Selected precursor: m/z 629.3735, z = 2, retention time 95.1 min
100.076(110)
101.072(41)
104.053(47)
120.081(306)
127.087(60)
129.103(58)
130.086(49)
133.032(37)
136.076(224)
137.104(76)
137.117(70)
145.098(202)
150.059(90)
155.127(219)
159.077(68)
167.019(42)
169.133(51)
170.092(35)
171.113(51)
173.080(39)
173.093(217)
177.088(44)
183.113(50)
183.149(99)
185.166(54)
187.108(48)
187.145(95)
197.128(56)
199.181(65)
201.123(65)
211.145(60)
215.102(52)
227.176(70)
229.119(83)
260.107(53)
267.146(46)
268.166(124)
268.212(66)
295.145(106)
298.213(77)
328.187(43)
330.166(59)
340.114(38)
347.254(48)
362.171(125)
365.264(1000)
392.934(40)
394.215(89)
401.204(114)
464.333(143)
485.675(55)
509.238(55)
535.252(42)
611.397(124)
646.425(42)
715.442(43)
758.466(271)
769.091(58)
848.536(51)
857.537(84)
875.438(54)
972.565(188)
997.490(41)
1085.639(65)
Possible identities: {"ATLDVFFVPLK(+8.01)": "99%"}
Mods: a heavy SILAC label on K11 | Chemical formula: C56[13C]6H96N10[15N]2O15 | Theoretical neutral mass: 1256.7260 Da | Precursor mass error: +5.1 ppm | Matched intensity: 67% | Bond coverage: 9 of 10 | Observed mass: 1256.732 Da | Residues the ladder does not order: A1-T2
Ion assignments:
F immonium 120.081
y1-H2O 137.117
a2 145.098
y1 155.127
internal VP-CO 169.133
b2 173.093
internal PL-CO 183.149
internal DV-CO 187.108
internal VP 197.128
internal LD-CO 201.123
internal PL 211.145
internal DV 215.102
internal LD 229.119
b3-H2O 268.166
y2 268.212
internal FF 295.145
internal LDV 328.187
internal TLD 330.166
y3-H2O 347.254
internal DVF 362.171
y3 365.264
internal VFF 394.215
b4 401.204
y4 464.333
internal DVFF 509.238
y5 611.397
y6 758.466
y7 857.537
y8 972.565
y9 1085.639

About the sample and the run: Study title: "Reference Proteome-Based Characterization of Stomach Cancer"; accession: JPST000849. Species sampled: Homo sapiens. Enzyme used for proteolysis: trypsin. The measurements used Q Exactive as the mass spectrometer and HCD for fragmentation.